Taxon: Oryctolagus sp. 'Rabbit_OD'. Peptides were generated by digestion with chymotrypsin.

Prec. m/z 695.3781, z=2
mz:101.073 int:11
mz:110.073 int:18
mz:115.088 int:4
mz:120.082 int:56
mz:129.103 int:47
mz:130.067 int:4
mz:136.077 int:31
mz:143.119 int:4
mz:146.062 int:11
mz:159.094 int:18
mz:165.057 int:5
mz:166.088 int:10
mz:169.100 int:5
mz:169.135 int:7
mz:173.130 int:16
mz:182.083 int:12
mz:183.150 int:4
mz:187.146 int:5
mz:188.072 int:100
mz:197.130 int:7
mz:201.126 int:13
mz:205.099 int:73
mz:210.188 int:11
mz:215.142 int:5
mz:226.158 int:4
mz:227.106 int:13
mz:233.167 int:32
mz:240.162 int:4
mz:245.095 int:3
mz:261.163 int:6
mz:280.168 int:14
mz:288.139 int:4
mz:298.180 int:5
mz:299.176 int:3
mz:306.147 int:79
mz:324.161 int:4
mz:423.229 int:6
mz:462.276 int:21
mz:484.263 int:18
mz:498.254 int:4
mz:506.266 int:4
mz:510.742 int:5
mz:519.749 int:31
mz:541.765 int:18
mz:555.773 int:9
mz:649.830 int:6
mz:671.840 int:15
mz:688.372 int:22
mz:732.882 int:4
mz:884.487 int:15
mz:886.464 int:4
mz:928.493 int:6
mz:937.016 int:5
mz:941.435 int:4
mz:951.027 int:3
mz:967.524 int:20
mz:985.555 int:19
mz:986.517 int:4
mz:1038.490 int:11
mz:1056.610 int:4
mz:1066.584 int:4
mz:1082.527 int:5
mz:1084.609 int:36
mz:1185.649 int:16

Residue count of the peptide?
12 residues.

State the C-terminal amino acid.
W = tryptophan.

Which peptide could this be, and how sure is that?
{"KGYLPEPVTVTW": "99%"}

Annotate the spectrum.
m/z 136.077: imm Y
m/z 159.094: imm W
m/z 169.100: b2-NH3
m/z 169.135: internal PV-CO
m/z 173.130: internal VT-CO
m/z 197.130: internal PV
m/z 201.126: internal VT
m/z 205.099: y1
m/z 227.106: internal PE
m/z 280.168: internal PVT-H2O
m/z 288.139: y2-H2O
m/z 298.180: internal PVT
m/z 306.147: y2
m/z 324.161: internal PEP
m/z 423.229: internal PEPV
m/z 462.276: b4
m/z 484.263: b9-H2O 2+
m/z 506.266: y4
m/z 688.372: b6
m/z 884.487: b8
m/z 928.493: y8
m/z 967.524: b9-H2O
m/z 985.555: b9
m/z 1066.584: b10-H2O
m/z 1084.609: b10
m/z 1185.649: b11

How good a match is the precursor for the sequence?
Error in ppm: +5.5 (calculated m/z 695.3743).